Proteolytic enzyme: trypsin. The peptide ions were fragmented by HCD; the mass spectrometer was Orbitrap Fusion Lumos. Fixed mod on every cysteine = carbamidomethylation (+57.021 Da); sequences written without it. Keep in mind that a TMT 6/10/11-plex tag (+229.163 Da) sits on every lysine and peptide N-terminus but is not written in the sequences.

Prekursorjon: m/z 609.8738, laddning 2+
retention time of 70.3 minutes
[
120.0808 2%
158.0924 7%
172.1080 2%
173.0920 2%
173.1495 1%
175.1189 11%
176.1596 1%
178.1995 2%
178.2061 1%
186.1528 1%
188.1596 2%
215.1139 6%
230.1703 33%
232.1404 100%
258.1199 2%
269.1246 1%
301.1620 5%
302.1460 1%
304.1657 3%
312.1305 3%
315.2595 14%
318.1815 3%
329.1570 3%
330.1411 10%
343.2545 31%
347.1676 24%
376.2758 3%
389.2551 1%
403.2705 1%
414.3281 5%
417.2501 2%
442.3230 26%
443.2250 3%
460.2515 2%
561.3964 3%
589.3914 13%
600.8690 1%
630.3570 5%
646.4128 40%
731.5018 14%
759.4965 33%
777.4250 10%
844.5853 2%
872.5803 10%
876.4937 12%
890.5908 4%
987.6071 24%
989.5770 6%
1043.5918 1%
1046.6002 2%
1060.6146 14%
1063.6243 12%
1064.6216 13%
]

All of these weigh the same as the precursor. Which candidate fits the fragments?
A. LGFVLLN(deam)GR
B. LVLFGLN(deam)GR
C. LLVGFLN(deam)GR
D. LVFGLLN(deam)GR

Choice D (LVFGLLN(deam)GR). Number of matched b and y ions: 10 for A, 11 for B, 10 for C and 14 for D.

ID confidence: firm, 99%
Explained peaks: 120.0808 Imm-F, 158.0924 y1-NH3, 175.1189 y1, 215.1139 y2-NH3, 230.1703 intact tag, 232.1404 y2, 304.1657 int(VFG), 315.2595 a1, 318.1815 int(FGL), 329.1570 y3-H2O, 330.1411 y3-NH3, 343.2545 b1, 347.1676 y3, 414.3281 a2, 417.2501 int(VFGL), 442.3230 b2, 443.2250 y4-NH3, 460.2515 y4, 561.3964 a3, 589.3914 b3, 600.8690 precursor-H2O^2+, 630.3570 y6, 646.4128 b4, 731.5018 a5, 759.4965 b5, 777.4250 y7, 844.5853 a6, 872.5803 b6, 876.4937 y8, 987.6071 b7